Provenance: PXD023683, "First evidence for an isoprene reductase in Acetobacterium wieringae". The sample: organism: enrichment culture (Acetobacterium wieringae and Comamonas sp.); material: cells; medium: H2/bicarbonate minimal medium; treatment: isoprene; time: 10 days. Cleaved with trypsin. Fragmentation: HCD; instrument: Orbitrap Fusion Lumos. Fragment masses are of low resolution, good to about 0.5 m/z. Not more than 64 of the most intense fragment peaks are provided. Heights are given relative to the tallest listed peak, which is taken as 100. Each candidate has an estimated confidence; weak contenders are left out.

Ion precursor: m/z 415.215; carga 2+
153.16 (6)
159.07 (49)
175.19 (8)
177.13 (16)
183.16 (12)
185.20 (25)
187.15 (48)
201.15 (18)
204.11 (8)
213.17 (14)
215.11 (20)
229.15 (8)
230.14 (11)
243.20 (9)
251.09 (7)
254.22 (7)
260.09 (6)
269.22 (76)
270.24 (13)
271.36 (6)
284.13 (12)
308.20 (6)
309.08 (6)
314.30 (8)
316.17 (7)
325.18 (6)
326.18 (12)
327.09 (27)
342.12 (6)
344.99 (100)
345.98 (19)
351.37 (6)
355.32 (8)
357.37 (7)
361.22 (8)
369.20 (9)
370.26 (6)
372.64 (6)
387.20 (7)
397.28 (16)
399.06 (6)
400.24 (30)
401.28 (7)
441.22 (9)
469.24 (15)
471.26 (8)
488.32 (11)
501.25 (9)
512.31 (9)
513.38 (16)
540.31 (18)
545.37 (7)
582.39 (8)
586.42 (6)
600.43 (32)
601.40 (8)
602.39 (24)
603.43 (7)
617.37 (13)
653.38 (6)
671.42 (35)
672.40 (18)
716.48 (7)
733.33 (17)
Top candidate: SAASIMHL (0.99)
Chemical formula: C35H60N10O11S
Share of listed intensity explained: 30%
Bond coverage: 5 of 7
Order not fixed by the main ion series: S1-A2, H7-L8
Ion assignments:
269.22,y2
159.07,b2
671.42,y6
600.43,y5
400.24,y3
672.40,y6 M+1
513.38,y4
230.14,b3
582.39,y5-18
601.40,y5 M+1
401.28,y3 M+1
653.38,y6-18